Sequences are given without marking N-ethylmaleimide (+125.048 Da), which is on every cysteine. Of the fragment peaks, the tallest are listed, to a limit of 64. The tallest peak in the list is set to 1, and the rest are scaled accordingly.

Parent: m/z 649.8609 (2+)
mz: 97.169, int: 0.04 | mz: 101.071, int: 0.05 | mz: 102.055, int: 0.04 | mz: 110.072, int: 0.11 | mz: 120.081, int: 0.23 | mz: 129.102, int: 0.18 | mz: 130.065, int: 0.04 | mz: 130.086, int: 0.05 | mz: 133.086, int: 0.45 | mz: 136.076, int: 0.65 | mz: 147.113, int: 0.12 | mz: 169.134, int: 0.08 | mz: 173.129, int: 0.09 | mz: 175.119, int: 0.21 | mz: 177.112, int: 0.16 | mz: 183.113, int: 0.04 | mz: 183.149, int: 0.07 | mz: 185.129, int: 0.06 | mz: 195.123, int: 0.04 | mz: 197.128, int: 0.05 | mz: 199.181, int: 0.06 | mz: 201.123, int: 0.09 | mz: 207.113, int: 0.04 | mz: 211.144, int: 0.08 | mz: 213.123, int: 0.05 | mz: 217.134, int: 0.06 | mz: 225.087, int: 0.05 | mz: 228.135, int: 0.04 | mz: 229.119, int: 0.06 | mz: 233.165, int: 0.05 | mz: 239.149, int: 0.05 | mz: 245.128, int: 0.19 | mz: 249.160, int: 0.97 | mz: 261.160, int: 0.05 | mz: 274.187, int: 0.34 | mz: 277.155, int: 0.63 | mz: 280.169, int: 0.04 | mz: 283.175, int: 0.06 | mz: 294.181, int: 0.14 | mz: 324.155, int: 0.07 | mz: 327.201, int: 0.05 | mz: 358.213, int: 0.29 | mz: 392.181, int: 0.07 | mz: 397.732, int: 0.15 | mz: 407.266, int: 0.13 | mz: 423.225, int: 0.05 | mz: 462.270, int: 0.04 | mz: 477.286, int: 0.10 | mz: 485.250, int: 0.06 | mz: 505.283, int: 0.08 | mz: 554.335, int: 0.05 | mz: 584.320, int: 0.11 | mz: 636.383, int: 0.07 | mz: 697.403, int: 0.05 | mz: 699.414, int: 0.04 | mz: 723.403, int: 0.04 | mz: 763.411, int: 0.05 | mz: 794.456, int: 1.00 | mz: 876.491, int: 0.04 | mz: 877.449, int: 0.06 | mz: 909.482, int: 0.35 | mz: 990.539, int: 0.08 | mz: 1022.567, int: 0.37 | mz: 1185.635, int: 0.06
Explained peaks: {"y1": 175.12, "y3": 485.25, "y4": 584.32, "y5": 697.40, "y6": 794.46, "y6 2+": 397.73, "y7": 909.48, "y8": 1022.57, "y9": 1185.64, "b2": 277.16, "a2": 249.16, "int PI-CO": 183.15, "int ID-CO": 201.12, "int PI": 211.14, "int ID": 229.12, "int YID": 392.18, "F immonium": 120.08, "Y immonium": 136.08}
Top hit: LYIDPIVFYR
Confidence: 99%
PTMs: none
Theoretical neutral mass: 1297.7071 Da
Precursor error: +0.1 ppm
Share of listed intensity explained: 56%
Backbone bonds with an ion: 8 of 9
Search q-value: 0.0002
Neutral mass: 1297.707 Da

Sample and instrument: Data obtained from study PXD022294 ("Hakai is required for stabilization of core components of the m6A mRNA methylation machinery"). Taxon: Drosophila melanogaster. The sample: strain: S2R+; material: cells; genotype: control knockdown (lacZ dsRNA). Proteins were proteolysed with trypsin. Measured on Q Exactive Plus (HCD).